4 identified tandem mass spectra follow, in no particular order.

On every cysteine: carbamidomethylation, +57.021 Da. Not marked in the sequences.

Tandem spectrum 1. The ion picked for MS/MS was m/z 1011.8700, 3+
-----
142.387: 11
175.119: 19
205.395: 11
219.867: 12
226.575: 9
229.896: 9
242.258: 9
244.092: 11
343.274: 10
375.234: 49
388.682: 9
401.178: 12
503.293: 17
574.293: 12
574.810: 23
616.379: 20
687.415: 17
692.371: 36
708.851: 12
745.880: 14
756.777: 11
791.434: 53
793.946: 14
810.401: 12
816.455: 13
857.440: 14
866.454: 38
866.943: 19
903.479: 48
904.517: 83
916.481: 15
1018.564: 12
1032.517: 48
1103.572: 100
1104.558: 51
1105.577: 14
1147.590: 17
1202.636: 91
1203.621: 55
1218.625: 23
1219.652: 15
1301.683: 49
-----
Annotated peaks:
  175.12 y_1
  375.23 y_3
  503.29 y_4
  616.38 y_5
  687.42 y_6
  816.46 y_7
  903.48 y_8
  1032.52 y_9
  1103.57 y_10
  1202.64 y_11
  1301.68 y_12
  692.37 b_6
  791.43 b_7
  904.52 b_8
  1018.56 b_9
  1147.59 b_10
  1218.63 b_11
  745.88 b_14^2+
  810.40 b_15^2+
  866.94 b_16^2+
  916.48 b_17^2+
  708.85 b_13-NH3^2+
  244.09 internal-NE
Top candidate: RTTVAYVINEASQGQ(+0.98)LVVAESEALQSLR
Certainty: 0.85
Alternatives: RTTVAYVINEASQ(+0.98)GQLVVAESEALQSLR (prob. 0.10)
The site of the modification is ambiguous.
Calculated monoisotopic mass: 3032.5778 Da | Precursor neutral mass: 3032.588 Da

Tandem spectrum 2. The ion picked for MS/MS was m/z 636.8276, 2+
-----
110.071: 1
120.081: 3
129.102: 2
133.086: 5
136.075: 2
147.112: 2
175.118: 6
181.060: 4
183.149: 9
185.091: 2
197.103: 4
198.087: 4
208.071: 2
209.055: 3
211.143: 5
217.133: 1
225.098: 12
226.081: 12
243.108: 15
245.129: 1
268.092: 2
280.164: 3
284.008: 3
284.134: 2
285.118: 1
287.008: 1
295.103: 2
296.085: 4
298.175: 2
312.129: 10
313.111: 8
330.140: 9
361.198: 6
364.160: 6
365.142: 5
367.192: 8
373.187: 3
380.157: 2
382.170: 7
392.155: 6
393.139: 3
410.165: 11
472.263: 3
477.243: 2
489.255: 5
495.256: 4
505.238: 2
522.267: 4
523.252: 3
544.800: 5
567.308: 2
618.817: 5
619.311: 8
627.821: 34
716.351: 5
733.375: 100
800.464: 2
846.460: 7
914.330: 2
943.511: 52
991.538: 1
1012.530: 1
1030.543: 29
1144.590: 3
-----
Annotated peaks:
  175.12 y_1
  361.20 y_2
  489.26 y_3
  733.38 y_5
  367.19 y_5^2+
  846.46 y_6
  943.51 y_7
  472.26 y_7^2+
  1030.54 y_8
  1144.59 y_9
  243.11 b_2
  330.14 b_3
  716.35 y_5-NH3
  1012.53 y_8-H2O
  225.10 b_2-H2O
  226.08 b_2-NH3
  312.13 b_3-H2O
  313.11 b_3-NH3
  410.17 b_4-NH3
  522.27 b_5-H2O
  523.25 b_5-NH3
  627.82 p-H2O^2+
  183.15 internal-PL-CO
  185.09 internal-SP
  211.14 internal-PL
  217.13 internal-PF-CO
  245.13 internal-PF
  280.16 internal-SPL-H2O
  298.18 internal-SPL
  373.19 internal-PFQ
  120.08 F immonium
Top candidate: QNSPLPFQWR
Certainty: 0.99
Alternatives: none
Calculated monoisotopic mass: 1271.6411 Da | Precursor neutral mass: 1271.641 Da

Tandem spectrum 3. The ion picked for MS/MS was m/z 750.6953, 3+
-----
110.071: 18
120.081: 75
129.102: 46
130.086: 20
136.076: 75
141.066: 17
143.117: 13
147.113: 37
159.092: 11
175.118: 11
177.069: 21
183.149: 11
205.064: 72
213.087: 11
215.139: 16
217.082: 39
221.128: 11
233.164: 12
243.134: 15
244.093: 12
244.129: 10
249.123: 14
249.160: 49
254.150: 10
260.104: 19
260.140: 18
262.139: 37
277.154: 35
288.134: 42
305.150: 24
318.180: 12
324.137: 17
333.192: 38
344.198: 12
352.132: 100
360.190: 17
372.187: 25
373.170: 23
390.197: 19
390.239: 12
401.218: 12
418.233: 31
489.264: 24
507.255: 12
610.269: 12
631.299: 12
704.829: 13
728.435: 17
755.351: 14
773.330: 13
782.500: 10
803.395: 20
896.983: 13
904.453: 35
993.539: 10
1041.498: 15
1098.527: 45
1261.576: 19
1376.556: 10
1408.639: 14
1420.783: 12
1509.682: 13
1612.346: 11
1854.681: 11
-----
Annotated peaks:
  147.11 y_1
  262.14 y_2
  390.20 y_3
  489.26 y_4
  803.40 y_6
  904.45 y_7
  1041.50 y_8
  1098.53 y_9
  1261.58 y_10
  631.30 y_10^2+
  1408.64 y_11
  704.83 y_11^2+
  1509.68 y_12
  755.35 y_12^2+
  205.06 b_2
  352.13 b_3
  129.10 y_1-H2O
  130.09 y_1-NH3
  244.13 y_2-H2O
  372.19 y_3-H2O
  373.17 y_3-NH3
  141.07 b_2-CH4SO
  288.13 b_3-CH4SO
  401.22 b_4-CH4SO
  610.27 b_5-H2O
  177.07 a_2
  324.14 a_3
  215.14 internal-LT
  221.13 internal-TF-CO
  244.09 internal-QD
  249.12 internal-TF
  249.16 internal-LY-CO
  277.15 internal-LY
  318.18 internal-GFL
  390.24 internal-LYL
  110.07 H immonium
  120.08 F immonium
  136.08 Y immonium
  159.09 W immonium
Top candidate: M(+15.99)GFLYLTFYGHTWQVQDK
Certainty: 0.99
Alternatives: none
Calculated monoisotopic mass: 2249.0616 Da | Precursor neutral mass: 2249.064 Da

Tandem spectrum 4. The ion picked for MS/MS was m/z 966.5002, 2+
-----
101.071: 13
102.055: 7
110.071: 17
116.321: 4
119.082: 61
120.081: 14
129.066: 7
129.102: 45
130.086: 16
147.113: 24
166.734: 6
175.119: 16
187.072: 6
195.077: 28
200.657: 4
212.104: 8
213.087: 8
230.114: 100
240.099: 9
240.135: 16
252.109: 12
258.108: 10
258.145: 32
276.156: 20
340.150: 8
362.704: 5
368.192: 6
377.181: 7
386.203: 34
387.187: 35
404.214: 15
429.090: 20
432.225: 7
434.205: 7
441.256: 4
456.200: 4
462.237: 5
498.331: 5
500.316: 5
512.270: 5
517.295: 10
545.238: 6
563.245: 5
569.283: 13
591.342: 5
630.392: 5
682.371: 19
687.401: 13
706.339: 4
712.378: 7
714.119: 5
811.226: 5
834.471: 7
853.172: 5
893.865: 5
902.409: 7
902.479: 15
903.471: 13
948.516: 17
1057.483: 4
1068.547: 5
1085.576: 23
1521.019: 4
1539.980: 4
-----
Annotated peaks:
  147.11 y_1
  276.16 y_2
  404.21 y_3
  517.30 y_4
  687.40 y_6
  834.47 y_7
  948.52 y_8
  1085.58 y_9
  230.11 b_2
  377.18 b_3
  434.21 b_4
  563.25 b_5
  129.10 y_1-H2O
  130.09 y_1-NH3
  258.15 y_2-H2O
  386.20 y_3-H2O
  387.19 y_3-NH3
  1068.55 y_9-NH3
  212.10 b_2-H2O
  213.09 b_2-NH3
  545.24 b_5-H2O
  187.07 internal-GE
  240.10 internal-QE-H2O
  252.11 internal-HN
  258.11 internal-QE
  432.23 internal-NFGL
  456.20 internal-HNFG
  101.07 Q immonium
  102.06 E immonium
  110.07 H immonium
  120.08 F immonium
Top candidate: TQFGEK(+43.01)IHNFGLIQEK
Certainty: 0.99
Alternatives: none
Calculated monoisotopic mass: 1930.9901 Da | Precursor neutral mass: 1930.986 Da

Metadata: Sample: Homo sapiens. Digestion enzyme: trypsin. The fragments were produced by HCD.